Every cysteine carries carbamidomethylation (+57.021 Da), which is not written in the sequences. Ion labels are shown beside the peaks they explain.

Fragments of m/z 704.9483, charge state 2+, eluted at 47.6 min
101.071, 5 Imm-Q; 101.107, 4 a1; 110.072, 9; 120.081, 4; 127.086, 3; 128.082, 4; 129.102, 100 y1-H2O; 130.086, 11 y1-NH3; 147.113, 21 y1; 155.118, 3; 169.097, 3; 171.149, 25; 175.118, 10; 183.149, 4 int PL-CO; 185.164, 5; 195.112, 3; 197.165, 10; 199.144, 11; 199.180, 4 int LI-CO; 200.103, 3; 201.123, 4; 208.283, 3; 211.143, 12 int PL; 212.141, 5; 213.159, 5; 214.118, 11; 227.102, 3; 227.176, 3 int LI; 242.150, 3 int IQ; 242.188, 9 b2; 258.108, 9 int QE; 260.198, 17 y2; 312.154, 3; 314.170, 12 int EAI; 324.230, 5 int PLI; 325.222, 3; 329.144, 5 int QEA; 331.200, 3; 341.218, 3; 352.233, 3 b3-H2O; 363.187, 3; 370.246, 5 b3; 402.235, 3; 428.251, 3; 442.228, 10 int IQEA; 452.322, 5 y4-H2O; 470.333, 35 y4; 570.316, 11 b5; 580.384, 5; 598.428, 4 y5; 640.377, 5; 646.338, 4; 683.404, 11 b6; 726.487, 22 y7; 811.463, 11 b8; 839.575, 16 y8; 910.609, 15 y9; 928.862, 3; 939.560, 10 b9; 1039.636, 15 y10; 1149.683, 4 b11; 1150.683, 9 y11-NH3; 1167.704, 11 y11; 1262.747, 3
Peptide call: KIQEAIGAKPLIK
Reliability: high
Modifications: none
Chemical formula: C65H117N17O17
Calculated mass: 1407.8813 Da
Intensity explained: 72%
Backbone bonds with an ion: 9 of 12
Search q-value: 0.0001
Source protein: Cathepsin D (CTSD, A0A674HIU5)
Species: Taeniopygia guttata

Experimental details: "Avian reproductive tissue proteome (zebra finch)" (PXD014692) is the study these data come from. Source species: Taeniopygia guttata. The proteins were cleaved with trypsin. Precursors were fragmented using HCD; instrument: Q Exactive.